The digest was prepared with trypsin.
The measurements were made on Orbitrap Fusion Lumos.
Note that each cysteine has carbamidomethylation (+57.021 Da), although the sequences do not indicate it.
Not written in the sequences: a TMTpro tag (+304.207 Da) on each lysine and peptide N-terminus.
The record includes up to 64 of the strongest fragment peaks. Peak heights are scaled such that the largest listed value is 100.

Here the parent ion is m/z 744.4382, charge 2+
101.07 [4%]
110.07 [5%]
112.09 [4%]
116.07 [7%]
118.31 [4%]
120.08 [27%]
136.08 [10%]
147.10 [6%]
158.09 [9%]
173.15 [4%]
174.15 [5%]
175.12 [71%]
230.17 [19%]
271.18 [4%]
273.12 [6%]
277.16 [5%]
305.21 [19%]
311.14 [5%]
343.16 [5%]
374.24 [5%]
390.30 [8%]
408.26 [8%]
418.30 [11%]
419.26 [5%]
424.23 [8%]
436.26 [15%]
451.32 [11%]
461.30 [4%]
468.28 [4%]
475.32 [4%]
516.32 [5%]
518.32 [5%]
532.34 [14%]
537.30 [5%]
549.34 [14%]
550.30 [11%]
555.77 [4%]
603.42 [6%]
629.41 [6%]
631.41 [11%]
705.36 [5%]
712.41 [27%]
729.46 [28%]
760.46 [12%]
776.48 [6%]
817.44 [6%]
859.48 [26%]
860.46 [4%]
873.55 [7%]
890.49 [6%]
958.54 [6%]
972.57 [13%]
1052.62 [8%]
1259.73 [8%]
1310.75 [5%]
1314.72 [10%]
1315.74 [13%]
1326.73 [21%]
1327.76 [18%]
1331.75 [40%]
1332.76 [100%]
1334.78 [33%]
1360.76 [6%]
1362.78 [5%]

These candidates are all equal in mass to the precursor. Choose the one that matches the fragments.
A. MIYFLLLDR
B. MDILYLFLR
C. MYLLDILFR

The answer is A, MIYFLLLDR. Matched b and y ions: 10 for A, 3 for B and 5 for C.

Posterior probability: 99%
Peak labels: immonium R-17 112.09 | immonium F 120.08 | immonium Y 136.08 | y1-17 158.09 | y1 175.12 | y2-17 273.12 | a1 408.26 | int IYF 424.23 | b1 436.26 | y4 516.32 | b2 549.34 | y5 629.41 | b3 712.41 | y6 776.48 | b4 859.48 | b5 972.57 | y8 1052.62